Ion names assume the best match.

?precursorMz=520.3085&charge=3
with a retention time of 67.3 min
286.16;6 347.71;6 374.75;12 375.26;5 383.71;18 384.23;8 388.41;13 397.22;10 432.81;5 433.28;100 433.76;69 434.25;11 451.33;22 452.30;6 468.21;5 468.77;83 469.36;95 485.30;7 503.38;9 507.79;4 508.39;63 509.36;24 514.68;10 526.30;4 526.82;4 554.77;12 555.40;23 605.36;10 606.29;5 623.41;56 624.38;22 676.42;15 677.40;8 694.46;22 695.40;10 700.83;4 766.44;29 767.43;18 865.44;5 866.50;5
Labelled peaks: 347.71 y4++, 374.75 b5-H2O++, 383.71 b5++, 388.41 y5-H2O++, 397.22 y5++, 433.28 b2 or b6++, 451.33 y1, 452.30 y1 13C, 468.77 b7++, 508.39 y2, 509.36 y2 13C, 514.68 precursor-H2O+++, 526.30 b8++, 554.77 b9++ or y8-H2O++, 605.36 y3-H2O, 606.29 y3-H2O 13C, 623.41 y3, 624.38 y3 13C, 676.42 y4-H2O, 694.46 y4, 695.40 y4 13C, 766.44 b5, 767.43 b5 13C, 865.44 b6
Proposed peptide: [TMTpro]-AGFSVVADGK[TMTpro]
Reliability: near certain
Runners-up: n/a
Mods: a TMTpro tag on the N-terminus and a TMTpro tag on K10; Elemental formula: C58[13C]14H117N13[15N]4O20; Theoretical neutral mass: 1557.9012 Da; Matched intensity: 68%; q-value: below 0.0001; Protein match: Aminomethyltransferase (gcvT, A0A291QGS8); Species: Streptomyces formicae

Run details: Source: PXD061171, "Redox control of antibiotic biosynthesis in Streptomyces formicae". The analysed material came from Streptomyces formicae. Conditions of this sample: material: whole-cell biomass; medium: SFM agar; time: 5 days growth. Enzyme: trypsin. The instrument was Orbitrap Eclipse, and the fragmentation method was CID. The fragment scans are low resolution (about ±0.5 m/z).